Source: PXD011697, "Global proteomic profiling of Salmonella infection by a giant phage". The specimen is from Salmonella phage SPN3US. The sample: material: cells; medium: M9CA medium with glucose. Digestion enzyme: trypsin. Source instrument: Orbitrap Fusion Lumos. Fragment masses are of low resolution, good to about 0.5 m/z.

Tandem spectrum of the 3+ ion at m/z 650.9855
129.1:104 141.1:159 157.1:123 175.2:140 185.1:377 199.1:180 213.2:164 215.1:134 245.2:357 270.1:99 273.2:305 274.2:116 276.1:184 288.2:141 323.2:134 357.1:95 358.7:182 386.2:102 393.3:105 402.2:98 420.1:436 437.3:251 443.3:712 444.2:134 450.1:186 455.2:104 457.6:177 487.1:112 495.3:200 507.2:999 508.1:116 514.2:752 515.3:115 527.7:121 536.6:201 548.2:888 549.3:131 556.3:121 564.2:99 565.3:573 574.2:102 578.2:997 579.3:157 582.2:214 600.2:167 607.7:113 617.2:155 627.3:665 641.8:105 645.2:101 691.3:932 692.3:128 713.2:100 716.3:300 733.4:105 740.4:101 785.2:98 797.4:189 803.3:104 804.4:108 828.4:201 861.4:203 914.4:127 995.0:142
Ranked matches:
1) (+42.01)-VFMQPASEGTGIIAGGAM(+15.99)R 90%
Modified residues: acetylation on the N-terminus and oxidation on M18 | Formula: C83H135N23O27S2 | Monoisotopic mass: 1949.9339 Da | Precursor mass error: +0.4 ppm | Matched intensity: 49% | Backbone bonds with an ion: 13 of 18 | Measured neutral mass: 1949.935 Da | Residues the ladder does not order: V1-M3, E8-G9, G16-M18
Ion assignments: 157.1 y1-H2O, 175.2 y1, 420.1 b3, 450.1 y4, 495.3 b9++, 507.2 y5, 508.1 y5 isotope, 548.2 b4, 549.3 b4 isotope, 565.3 b11-H2O++, 574.2 b11++, 578.2 y6, 579.3 y6 isotope, 627.3 b5-H2O, 645.2 b5, 691.3 y7, 692.3 y7 isotope, 716.3 b6, 803.3 b7, 804.4 y8, 861.4 y9